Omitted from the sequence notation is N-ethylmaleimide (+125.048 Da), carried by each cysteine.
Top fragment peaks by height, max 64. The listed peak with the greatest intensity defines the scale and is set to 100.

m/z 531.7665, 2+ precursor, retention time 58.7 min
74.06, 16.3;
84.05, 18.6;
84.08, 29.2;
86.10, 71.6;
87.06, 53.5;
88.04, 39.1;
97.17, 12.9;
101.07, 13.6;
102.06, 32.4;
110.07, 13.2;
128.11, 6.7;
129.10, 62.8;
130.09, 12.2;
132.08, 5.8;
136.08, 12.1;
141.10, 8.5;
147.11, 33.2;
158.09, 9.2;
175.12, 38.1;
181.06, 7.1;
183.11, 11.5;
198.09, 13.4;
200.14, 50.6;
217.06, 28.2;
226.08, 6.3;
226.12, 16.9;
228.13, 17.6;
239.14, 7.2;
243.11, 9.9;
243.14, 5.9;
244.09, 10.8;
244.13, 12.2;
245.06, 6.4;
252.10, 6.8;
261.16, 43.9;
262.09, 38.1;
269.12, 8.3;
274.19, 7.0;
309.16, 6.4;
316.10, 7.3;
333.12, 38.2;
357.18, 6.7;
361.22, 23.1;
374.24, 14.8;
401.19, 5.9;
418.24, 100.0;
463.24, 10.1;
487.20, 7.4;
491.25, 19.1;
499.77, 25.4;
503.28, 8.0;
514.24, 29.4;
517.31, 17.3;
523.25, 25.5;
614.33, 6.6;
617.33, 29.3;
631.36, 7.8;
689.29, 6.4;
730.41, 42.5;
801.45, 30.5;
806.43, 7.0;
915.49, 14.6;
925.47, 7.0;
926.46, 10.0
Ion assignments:
| m/z | ion |
|---|---|
| 84.05 | imm E-H2O |
| 84.08 | imm K-NH3 |
| 86.10 | imm L/I |
| 87.06 | imm N |
| 102.06 | imm E |
| 129.10 | y1-H2O |
| 130.09 | y1-NH3 |
| 147.11 | y1 |
| 198.09 | b2-CH4SO |
| 243.14 | y2-H2O |
| 244.13 | y2-NH3 |
| 245.06 | b2-NH3 |
| 261.16 | y2 |
| 262.09 | b2 |
| 269.12 | b3-CH4SO |
| 316.10 | b3-NH3 |
| 333.12 | b3 |
| 357.18 | internal LNE |
| 374.24 | y3 |
| 499.77 | parent-CH4SO 2+ |
| 503.28 | y4 |
| 523.25 | parent-NH3 2+ |
| 617.33 | y5 |
| 689.29 | b6 |
| 730.41 | y6 |
| 801.45 | y7 |
| 915.49 | y8 |
Peptide matches:
#1 M(+15.99)NALNEINK [confident, 99%]
Chemical formula: C43H75N13O16S
Calculated mass: 1061.5175 Da
Precursor error: +0.8 ppm
Matched intensity: 53%
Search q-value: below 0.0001
Taxon: Drosophila melanogaster

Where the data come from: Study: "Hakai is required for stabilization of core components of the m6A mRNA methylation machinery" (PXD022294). The sample originates from Drosophila melanogaster. Experimental condition: strain: S2R+; material: cells; genotype: control knockdown (lacZ dsRNA). The proteins were cleaved with trypsin. How were the spectra acquired? On Q Exactive Plus, using HCD.